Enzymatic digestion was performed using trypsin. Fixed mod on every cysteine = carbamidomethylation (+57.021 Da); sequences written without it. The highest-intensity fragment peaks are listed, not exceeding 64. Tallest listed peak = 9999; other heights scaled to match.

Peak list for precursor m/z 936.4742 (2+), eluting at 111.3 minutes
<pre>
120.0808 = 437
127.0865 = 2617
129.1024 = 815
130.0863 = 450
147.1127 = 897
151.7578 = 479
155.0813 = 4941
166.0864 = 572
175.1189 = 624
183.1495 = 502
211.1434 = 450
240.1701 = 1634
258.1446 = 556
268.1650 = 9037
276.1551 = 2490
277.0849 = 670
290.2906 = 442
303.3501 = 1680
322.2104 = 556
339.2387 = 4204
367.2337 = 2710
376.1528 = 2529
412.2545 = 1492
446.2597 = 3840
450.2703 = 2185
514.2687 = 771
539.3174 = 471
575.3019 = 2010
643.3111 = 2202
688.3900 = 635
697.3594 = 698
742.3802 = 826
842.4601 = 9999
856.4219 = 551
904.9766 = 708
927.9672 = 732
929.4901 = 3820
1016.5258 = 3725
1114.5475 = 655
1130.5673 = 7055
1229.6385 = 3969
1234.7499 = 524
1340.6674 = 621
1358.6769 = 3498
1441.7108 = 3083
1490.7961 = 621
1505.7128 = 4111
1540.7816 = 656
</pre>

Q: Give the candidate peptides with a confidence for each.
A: GPLVM[Oxidation]EVNSSPGLEGIEK
Certainty: 0.99

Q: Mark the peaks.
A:
- a2, 127.0865
- y1-H2O, 129.1024
- y1-NH3, 130.0863
- y1, 147.1127
- b2, 155.0813
- internal-PL-CO, 183.1495
- internal-PL, 211.1434
- a3, 240.1701
- y2-H2O, 258.1446
- b3, 268.1650
- y2, 276.1551
- internal-M[Oxidation]E, 277.0849
- a4, 339.2387
- b4, 367.2337
- internal-VM[Oxidation]E, 376.1528
- y4, 446.2597
- b5-CH4SO, 450.2703
- b5, 514.2687
- y5, 575.3019
- b6, 643.3111
- y6, 688.3900
- b7, 742.3802
- y8, 842.4601
- b8, 856.4219
- parent-NH3²⁺, 927.9672
- y9, 929.4901
- y10, 1016.5258
- y11, 1130.5673
- y12, 1229.6385
- y13-H2O, 1340.6674
- y13, 1358.6769
- y14-CH4SO, 1441.7108
- y14, 1505.7128
- y15-CH4SO, 1540.7816

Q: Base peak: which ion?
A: The ion y8 gives the peak at m/z 842.4601; it corresponds to the last 8 residues (PGLEGIEK), charge 1+.

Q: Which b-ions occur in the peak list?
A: b2, b3, b4, b5, b6, b7 and b8.